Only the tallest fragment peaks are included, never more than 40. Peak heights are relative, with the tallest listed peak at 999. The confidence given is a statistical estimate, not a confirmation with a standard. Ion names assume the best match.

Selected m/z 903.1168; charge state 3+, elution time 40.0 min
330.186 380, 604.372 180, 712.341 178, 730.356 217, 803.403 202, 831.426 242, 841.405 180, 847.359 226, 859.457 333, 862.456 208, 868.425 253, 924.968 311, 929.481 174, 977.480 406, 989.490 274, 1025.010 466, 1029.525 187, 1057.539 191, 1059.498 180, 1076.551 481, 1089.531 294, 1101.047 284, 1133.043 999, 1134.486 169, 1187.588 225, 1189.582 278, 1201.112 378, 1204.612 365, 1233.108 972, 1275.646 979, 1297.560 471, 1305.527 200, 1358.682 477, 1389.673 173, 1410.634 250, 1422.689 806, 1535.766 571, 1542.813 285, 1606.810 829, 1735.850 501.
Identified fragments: 604.372 = y5 | 730.356 = b7 | 841.405 = b8-18 | 862.456 = y7 | 868.425 = y15(2+) | 924.968 = y16(2+) | 977.480 = y8 | 989.490 = y17(2+) | 1025.010 = y18(2+) | 1076.551 = y9 | 1089.531 = y19(2+) | 1101.047 = y20-64(2+) | 1133.043 = y20(2+) | 1187.588 = y10-17 | 1189.582 = y21(2+) | 1201.112 = y22-64(2+) | 1204.612 = y10 | 1233.108 = y22(2+) | 1275.646 = y11 | 1358.682 = y12-64 | 1422.689 = y12 | 1535.766 = y13 | 1542.813 = y14-64 | 1606.810 = y14 | 1735.850 = y15
Ranking:
#1 LESLSEAELEALM[+15.9949]AQVDEEKTKVE: very high
Modified residues: oxidation on M13
Theoretical neutral mass: 2706.3157 Da
Precursor mass error: +4.7 ppm
Intensity explained: 76%
Cleavages seen: 17 of 23
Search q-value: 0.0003
Precursor neutral mass: 2706.329 Da

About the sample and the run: Sample from Arabidopsis thaliana. The proteins were cleaved with trypsin. The experiment used Q Exactive as its mass spectrometer.